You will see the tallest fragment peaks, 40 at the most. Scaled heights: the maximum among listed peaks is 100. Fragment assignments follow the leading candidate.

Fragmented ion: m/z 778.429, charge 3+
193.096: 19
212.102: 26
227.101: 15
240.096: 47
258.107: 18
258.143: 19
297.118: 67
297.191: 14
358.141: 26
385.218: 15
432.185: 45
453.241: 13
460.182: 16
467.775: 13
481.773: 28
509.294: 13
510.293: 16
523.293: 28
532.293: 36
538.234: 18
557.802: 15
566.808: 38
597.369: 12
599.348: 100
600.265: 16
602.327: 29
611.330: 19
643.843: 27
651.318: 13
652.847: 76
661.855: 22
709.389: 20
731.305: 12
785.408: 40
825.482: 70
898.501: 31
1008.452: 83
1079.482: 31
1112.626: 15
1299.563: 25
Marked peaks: 599.348 -> y6, 785.408 -> y8 +GE, 898.501 -> y9 +L, 1112.626 -> y11 +TL, 385.218 -> b3 +RID, 597.369 -> b5 +VI, 825.482 -> b7 +LD, 481.773 -> b8^2 +H, 532.293 -> b9^2 +T, 611.330 -> b11^2 +SA, 661.855 -> b12^2 +T, 258.143 -> y2-NH3, 523.293 -> b9-H2O^2, 566.808 -> b10-H2O^2, 602.327 -> b11-H2O^2, 652.847 -> b12-H2O^2, 709.389 -> b13-H2O^2, 212.102 -> internal PGG, 227.101 -> internal EP, 453.241 -> internal PGGLQ
Putative peptide: RIDVILDHTSATLLGEPGGLQK
Estimated confidence: 90%
Alternatives: nothing close
PTMs: none | Molecular formula: C102H173N29O33 | Cleavages seen: 10 of 21 | Protein match: NAD kinase (ppnK, A0A0K2GC27) | Protein positions: 32-53 | Organism: Nitrospira moscoviensis | Observed mass: 2332.265 Da
Further peaks fit a co-eluting peptide: EQGYAPEMIEMMK (2+, m/z 778.84): 258.107 -> b2, 538.234 -> y4, 651.318 -> y5, 1008.452 -> y8, 1079.482 -> y9

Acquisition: The sample material stems from Nitrospira moscoviensis. Recorded for this sample: run type: fraction series; strain: M-1; genome: NZ_CP011801.1; material: cells; medium: NOB mineral salts medium with nitrite; setting: membrane bioreactor, steady state; extract: soluble protein fraction, high pH reversed-phase fractionated; fraction: high pH fraction 8. For digestion, trypsin was used. Measured on Q Exactive.